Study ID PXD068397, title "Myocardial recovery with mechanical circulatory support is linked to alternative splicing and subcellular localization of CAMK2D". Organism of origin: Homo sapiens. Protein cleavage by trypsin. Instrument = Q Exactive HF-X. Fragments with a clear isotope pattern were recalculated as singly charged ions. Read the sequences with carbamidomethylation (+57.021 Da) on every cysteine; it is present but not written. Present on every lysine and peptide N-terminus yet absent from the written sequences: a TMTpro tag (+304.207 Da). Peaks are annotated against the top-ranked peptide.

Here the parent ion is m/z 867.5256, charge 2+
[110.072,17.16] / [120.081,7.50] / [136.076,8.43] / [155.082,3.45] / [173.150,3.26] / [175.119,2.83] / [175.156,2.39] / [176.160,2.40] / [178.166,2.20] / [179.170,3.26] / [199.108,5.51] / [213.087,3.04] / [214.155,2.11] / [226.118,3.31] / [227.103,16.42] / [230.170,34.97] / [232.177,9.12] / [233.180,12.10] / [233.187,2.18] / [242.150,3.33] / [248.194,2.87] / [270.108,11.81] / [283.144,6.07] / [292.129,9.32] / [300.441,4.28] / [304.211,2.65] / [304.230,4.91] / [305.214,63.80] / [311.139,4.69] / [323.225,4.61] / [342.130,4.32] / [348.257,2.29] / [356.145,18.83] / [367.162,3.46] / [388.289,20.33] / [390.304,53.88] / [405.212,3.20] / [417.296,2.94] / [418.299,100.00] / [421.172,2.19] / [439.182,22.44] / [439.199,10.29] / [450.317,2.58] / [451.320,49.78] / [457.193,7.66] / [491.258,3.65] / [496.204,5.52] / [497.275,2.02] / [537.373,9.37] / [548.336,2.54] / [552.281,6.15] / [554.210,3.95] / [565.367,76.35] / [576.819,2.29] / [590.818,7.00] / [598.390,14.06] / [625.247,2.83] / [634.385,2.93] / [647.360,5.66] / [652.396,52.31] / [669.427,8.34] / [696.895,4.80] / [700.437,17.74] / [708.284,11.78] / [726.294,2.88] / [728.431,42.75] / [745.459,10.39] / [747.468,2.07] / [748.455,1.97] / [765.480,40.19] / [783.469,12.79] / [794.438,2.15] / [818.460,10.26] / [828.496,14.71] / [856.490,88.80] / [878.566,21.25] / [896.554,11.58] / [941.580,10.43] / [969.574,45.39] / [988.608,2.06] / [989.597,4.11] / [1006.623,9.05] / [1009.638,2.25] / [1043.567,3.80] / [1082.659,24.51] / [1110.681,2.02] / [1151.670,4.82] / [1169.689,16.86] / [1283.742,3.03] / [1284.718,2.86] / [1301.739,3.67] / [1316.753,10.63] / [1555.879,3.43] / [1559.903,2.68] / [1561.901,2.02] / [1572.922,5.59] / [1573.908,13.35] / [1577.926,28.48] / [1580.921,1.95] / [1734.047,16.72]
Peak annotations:
immonium F: 120.081
immonium Y: 136.076
internal QI-28: 214.155
internal QI: 242.150
internal FY-28: 283.144
internal YQ: 292.129
tag ion: 305.214
internal FY: 311.139
a1: 390.304
internal YQI: 405.212
b1: 418.299
internal FYQ: 439.199
y1: 451.320
a2: 537.373
y2-17: 548.336
internal FYQI: 552.281
b2: 565.367
y3-18: 634.385
y3: 652.396
a3: 700.437
b3: 728.431
y4-18: 747.468
y4-17: 748.455
y4: 765.480
a4: 828.496
b4: 856.490
y5: 878.566
a5: 941.580
b5: 969.574
y6-18: 988.608
y6-17: 989.597
y6: 1006.623
b6: 1082.659
b7-18: 1151.670
b7: 1169.689
b8: 1283.742
y8: 1316.753
parent: 1734.047
What it could be:
  IFYQILSNK (99%)
PTMs: only the fixed ones; Calculated monoisotopic mass: 1733.0373 Da; Mass error: -0.4 ppm; Share of listed intensity explained: 66%; Cleavages seen: 8 of 8; Precursor neutral mass: 1733.037 Da; Termini: one end was not made by the enzyme; Residues whose order the peaks leave open: none